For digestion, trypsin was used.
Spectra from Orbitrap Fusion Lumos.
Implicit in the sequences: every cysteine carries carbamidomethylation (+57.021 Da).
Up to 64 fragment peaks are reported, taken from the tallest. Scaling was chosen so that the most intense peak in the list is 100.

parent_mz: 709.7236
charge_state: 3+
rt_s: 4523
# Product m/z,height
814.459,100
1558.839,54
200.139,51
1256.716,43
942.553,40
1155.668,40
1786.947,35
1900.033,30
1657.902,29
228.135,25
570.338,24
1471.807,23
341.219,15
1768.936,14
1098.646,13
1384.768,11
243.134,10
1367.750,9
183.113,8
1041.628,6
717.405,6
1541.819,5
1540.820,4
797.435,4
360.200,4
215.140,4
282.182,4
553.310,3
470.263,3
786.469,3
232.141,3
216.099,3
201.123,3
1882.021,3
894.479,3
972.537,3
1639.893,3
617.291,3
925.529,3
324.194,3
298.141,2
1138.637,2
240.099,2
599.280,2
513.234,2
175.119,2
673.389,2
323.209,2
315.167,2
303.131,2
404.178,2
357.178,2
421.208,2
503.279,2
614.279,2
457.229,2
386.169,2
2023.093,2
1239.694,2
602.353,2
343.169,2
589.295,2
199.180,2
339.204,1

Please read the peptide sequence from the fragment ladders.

The precursor has m/z 709.7236 and charge 3+, which gives a neutral mass of 2126.149 Da.

y ladder (C-terminus first), start = water + proton (19.018):
y1 175.119: +156.101 = R
y2 232.141: +57.022 = G
y3 360.200: +128.059 = Q
y5 570.338: +210.138 = tentatively L/I + P, order unknown
y6 717.405: +147.067 = F
y7 814.459: +97.054 = P
y8 942.553: +128.094 = K
y9 1041.628: +99.075 = V
y10 1098.646: +57.018 = G
y11 1155.668: +57.022 = G
y12 1256.716: +101.048 = T
y13 1384.768: +128.052 = Q
y14 1471.807: +87.039 = S
y15 1558.839: +87.032 = S
y16 1657.902: +99.063 = V
y17 1786.947: +129.045 = E
y18 1900.033: +113.086 = L/I
Interval from the last y ion to the full peptide (MH+): 227.12 = tentatively A + R, or L/I + N, or Q + V, order unknown

b series from the N-terminal end, starting value H+ (1.007):
b2 228.135: +227.128 = tentatively A + R, or L/I + N, or Q + V, order unknown
b3 341.219: +113.084 = L/I
b4 470.263: +129.044 = E

Reading, N- to C-terminus: [227.128 Da]LEVSSQTGGVKPF[210.138 Da]QGR (unresolved stretches are given as masses). L is written for L/I.

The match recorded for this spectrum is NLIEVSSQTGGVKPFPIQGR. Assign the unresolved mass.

227.128 = NL (calculated 227.127)
210.138 = PI (calculated 210.137)
Whole peptide: calculated 2126.148 Da, measured 2126.149.

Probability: 0.99
What each peak is:
y1	175.119
a2	200.139
IE-CO internal	215.140
SQ internal	216.099
b2	228.135
y2	232.141
IE internal	243.134
SSQ internal	303.131
TGGV internal	315.167
b3-H2O	323.209
b3-NH3	324.194
PIQ internal	339.204
b3	341.219
y3-NH3	343.169
y3	360.200
SSQT internal	404.178
b4	470.263
y5-NH3	553.310
y5	570.338
y6	717.405
y7-NH3	797.435
y7	814.459
y8-NH3	925.529
y8	942.553
y9	1041.628
y10	1098.646
y11-NH3	1138.637
y11	1155.668
y12-NH3	1239.694
y12	1256.716
y13-NH3	1367.750
y13	1384.768
y14	1471.807
y15-NH3	1541.819
y15	1558.839
y16-H2O	1639.893
y16	1657.902
y17-H2O	1768.936
y17	1786.947
y18-H2O	1882.021
y18	1900.033